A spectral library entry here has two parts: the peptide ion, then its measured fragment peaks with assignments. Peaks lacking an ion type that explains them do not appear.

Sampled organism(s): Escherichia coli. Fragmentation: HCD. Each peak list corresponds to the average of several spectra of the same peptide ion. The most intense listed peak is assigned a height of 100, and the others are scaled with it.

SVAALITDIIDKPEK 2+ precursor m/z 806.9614
129.102/24 <y1-18>|130.086/10 <y1-17>|143.081/6 <internal-AA>|147.113/17 <y1>|159.113/57 <a2>|169.097/4 <b2-18>|185.128/8 <internal-AL>|187.108/56 <b2>
187.143/6 <internal-IT-28>|197.129/9 <internal-IT-18>|215.139/21 <internal-IT>|240.134/12 <b3-18>|242.150/12 <internal-VAA>|256.165/27 <internal-AAL>|258.145/100 <b3>|301.187/12 <a4>
311.171/33 <b4-18>|329.182/80 <b4>|355.197/7 <y3-18>|357.219/5 <internal-IDK>|369.249/6 <internal-AALI>|373.207/45 <y3>|414.272/14 <a5>|424.255/37 <b5-18>
442.267/28 <b5>|457.231/5 <internal-DIID>|501.303/47 <y4>|616.330/21 <y5>|642.874/7 <y11^2>|678.391/6 <y12^2>|729.414/17 <y6>|842.498/25 <y7>
957.523/28 <y8>|1058.574/88 <y9>|1171.660/54 <y10>|1284.746/21 <y11>|1355.773/10 <y12>|1426.807/9 <y13>
Probability correct: 0.99

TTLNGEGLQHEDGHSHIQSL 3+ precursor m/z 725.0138
171.113/7 <internal-GL>|172.072/6 <internal-NG>|175.107/100 <a2>|185.092/73 <b2-18>|187.144/46 <internal-TL-28>|197.128/6 <internal-TL-18>|200.139/6 <internal-LN-28>|201.123/8 <y2-18>
203.103/92 <b2>|215.139/24 <internal-TL>|216.098/8 <internal-QS>|219.134/17 <y2>|228.134/20 <internal-LN>|244.093/6 <internal-GEG>|251.150/7 <internal-HI>|298.176/44 <b3-18>
301.114/6 <internal-NGE>|330.165/9 <y3-17>|338.182/6 <internal-SHI>|347.193/17 <y3>|597.336/14 <y5>|630.292/7 <y11^2>|684.369/14 <y6>|685.805/12 <y12-17^2>
779.373/18 <y14^2>|863.403/9 <y16-18^2>|872.406/30 <y16^2>|878.447/18 <y8>|920.423/10 <y17-18^2>|920.918/21 <y17-17^2>|929.428/40 <y17^2>|977.460/15 <y18-17^2>
985.970/28 <y18^2>|993.475/14 <y9>|1122.519/14 <y10>|1259.576/22 <y11>|1370.610/7 <y12-17>
Probability correct: 0.99